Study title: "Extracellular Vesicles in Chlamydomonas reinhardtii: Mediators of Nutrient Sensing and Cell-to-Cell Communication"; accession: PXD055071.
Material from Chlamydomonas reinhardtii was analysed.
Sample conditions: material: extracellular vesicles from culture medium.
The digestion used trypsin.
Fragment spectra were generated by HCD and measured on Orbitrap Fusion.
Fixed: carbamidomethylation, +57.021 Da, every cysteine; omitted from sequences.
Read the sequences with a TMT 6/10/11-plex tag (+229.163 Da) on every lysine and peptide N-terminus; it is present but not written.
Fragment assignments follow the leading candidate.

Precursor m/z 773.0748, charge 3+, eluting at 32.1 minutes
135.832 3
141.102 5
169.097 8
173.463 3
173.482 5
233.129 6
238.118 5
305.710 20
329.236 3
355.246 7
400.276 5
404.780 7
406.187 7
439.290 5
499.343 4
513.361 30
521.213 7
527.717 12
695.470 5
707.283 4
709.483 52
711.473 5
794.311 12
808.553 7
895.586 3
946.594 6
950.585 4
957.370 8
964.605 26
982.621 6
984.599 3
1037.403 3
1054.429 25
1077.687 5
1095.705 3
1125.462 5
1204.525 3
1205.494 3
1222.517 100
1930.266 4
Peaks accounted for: y3+ +CAR 406.187; y4+ +D 521.213; y6+ +AD 707.283; y7+ +S 794.311; y8+ +Y 957.370; y9+ +P 1054.429; y9++ 527.717; y10+ +A 1125.462; y11+ +P 1222.517; b1+ +V 329.236; b2+ +A 400.276; b3+ +L 513.361; b5+ +PV 709.483; b6+ +V 808.553; b7+ +S 895.586; b8+ +S 982.621; b9+ +I 1095.705; y9-NH3+ 1037.403; y11-H2O+ 1204.525; y11-NH3+ 1205.494; b8-H2O+ 964.605; b9-H2O+ 1077.687; internal PA-CO 141.102; internal PA 169.097
Rank 1: VALPVVSSIPAPYSADDCAR
Probability: 99%
Other candidates: none in contention
Molecular formula: C99[13C]4H166N25[15N]O32S
Theoretical neutral mass: 2316.1987 Da
Precursor mass error: +1.7 ppm
Intensity explained: 79%
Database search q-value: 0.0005
Neutral mass: 2316.203 Da
Order taken from the database: P4-V5, A15-D16, C18-R20